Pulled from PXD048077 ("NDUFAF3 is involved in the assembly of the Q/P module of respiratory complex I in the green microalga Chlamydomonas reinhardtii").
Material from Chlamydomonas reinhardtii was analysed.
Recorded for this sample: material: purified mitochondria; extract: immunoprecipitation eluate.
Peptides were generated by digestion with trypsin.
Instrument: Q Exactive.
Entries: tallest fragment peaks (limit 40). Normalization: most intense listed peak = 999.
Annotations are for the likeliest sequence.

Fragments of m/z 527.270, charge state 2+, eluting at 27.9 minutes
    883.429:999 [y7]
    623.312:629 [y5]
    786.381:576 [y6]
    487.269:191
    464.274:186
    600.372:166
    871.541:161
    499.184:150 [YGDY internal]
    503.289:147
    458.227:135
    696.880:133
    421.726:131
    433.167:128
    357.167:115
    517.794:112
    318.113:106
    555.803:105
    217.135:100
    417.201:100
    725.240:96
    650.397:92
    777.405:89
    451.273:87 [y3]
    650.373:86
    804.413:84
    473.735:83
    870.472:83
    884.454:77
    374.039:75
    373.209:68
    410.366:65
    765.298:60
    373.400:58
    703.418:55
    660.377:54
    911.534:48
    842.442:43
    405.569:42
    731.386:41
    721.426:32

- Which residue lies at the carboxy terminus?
  Arginine, symbol R.

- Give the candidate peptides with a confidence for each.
  AVPYGDYLR
Estimated confidence: good, 95%

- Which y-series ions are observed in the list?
  y3, y5, y6 and y7.